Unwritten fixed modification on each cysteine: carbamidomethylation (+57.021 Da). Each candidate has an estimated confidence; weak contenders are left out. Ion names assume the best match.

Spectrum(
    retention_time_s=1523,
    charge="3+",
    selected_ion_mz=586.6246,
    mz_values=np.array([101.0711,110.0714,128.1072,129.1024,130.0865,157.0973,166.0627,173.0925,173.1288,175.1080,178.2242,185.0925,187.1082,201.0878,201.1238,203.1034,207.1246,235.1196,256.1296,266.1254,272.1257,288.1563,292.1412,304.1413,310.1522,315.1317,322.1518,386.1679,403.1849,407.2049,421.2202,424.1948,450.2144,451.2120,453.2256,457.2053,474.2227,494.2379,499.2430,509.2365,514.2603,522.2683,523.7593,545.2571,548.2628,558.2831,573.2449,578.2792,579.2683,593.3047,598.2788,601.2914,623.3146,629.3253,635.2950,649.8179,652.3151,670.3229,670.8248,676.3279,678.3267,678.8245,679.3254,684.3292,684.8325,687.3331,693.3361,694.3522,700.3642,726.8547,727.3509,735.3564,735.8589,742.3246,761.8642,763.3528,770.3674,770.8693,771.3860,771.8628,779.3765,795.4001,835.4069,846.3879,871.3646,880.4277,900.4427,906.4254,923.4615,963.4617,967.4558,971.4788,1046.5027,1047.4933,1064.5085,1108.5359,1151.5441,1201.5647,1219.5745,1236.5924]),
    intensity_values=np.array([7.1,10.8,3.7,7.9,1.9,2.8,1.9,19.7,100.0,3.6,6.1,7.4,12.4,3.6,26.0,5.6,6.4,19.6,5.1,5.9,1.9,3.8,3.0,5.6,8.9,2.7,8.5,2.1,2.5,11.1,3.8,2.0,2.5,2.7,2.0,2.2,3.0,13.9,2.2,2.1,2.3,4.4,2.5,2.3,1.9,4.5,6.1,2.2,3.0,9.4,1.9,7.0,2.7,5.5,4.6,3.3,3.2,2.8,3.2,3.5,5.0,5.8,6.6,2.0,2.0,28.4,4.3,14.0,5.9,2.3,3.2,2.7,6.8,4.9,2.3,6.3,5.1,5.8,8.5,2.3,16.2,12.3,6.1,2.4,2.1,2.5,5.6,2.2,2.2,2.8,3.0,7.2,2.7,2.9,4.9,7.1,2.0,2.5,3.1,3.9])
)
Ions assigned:
| m/z | ion |
|---|---|
| 173.0925 | y2 +PG |
| 310.1522 | y3 +H |
| 407.2049 | y4 +P |
| 494.2379 | y5 +S |
| 593.3047 | y6 +V |
| 694.3522 | y7 +T |
| 795.4001 | y8 +T |
| 923.4615 | y9 +Q |
| 1108.5359 | y11 +GQ |
| 1236.5924 | y12 +Q |
| 687.3331 | y13++ +H |
| 735.8589 | y14++ +P |
| 779.3765 | y15++ +S |
| 201.1238 | b2 +TV |
| 288.1563 | b3 +S |
| 522.2683 | b5 +PH |
| 835.4069 | b8 +QGQ |
| 963.4617 | b9 +Q |
| 1064.5085 | b10 +T |
| 292.1412 | y3-H2O |
| 906.4254 | y9-NH3 |
| 453.2256 | y9-H2O++ |
| 1219.5745 | y12-NH3 |
| 678.3267 | y13-H2O++ |
| 678.8245 | y13-NH3++ |
| 726.8547 | y14-H2O++ |
| 727.3509 | y14-NH3++ |
| 770.3674 | y15-H2O++ |
| 770.8693 | y15-NH3++ |
| 1046.5027 | b10-H2O |
| 1047.4933 | b10-NH3 |
| 523.7593 | b10-H2O++ |
| 173.1288 | a2 |
| 157.0973 | int(SP-CO) |
| 175.1080 | int(TT-CO) |
| 185.0925 | int(SP) |
| 187.1082 | int(VS) |
| 203.1034 | int(TT) |
| 207.1246 | int(PH-CO) |
| 235.1196 | int(PH) |
| 266.1254 | int(HQ) |
| 304.1413 | int(SPH-H2O) |
| 322.1518 | int(SPH) |
| 421.2202 | int(VSPH) |
| 548.2628 | int(PHQGQ) |
| 101.0711 | immonium Q |
| 110.0714 | immonium H |
| 679.3254 | y13-NH3++ M+1 |
Candidate peptides:
1. TVSPHQGQQTTVSPHPG (prob. 0.99)
Explained intensity: 71%
Backbone bonds with an ion: 13 of 16
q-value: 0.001
Neutral mass: 1756.852 Da
Order taken from the database: T1-V2, G7-Q8, P16-G17

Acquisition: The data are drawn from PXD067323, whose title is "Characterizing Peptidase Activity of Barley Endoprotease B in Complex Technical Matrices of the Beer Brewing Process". The study's record names Hordeum vulgare subsp. vulgare and Komagataella phaffii. Which protease was used? None; the peptides were measured undigested. MS2 spectra: HCD, acquired on Orbitrap Fusion Lumos.